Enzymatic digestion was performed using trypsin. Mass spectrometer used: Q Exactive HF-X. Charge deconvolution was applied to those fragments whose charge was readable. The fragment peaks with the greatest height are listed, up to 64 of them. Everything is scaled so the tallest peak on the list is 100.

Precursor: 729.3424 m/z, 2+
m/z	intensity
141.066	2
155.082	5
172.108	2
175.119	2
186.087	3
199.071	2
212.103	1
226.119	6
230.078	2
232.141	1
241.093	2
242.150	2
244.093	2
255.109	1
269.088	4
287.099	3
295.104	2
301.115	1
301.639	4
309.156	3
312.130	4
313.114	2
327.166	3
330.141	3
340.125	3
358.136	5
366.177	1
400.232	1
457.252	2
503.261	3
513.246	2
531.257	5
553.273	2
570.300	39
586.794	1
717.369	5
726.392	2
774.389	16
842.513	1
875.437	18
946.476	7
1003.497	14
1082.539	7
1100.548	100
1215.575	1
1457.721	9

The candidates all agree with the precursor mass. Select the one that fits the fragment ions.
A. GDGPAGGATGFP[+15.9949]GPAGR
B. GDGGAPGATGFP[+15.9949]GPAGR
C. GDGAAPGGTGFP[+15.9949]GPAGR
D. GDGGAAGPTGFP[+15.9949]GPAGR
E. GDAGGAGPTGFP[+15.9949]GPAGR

B (GDGGAPGATGFP[+15.9949]GPAGR). The b and y ions that match come to 11 for A, 14 for B, 10 for C, 12 for D and 12 for E.

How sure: good, 90%
Labelled peaks:
155.082 PG internal
175.119 y1
186.087 GGA internal
226.119 GAP internal
230.078 b3
232.141 y2
269.088 b4-H2O
287.099 b4
301.115 DGGA internal
327.166 PGAT internal
330.141 a5
340.125 b5-H2O
358.136 b5
400.232 y4
457.252 y5
531.257 PGATGF internal
553.273 y6-NH3
570.300 y6
717.369 y7
774.389 y8
875.437 y9
946.476 y10
1003.497 y11
1082.539 y12-H2O
1100.548 y12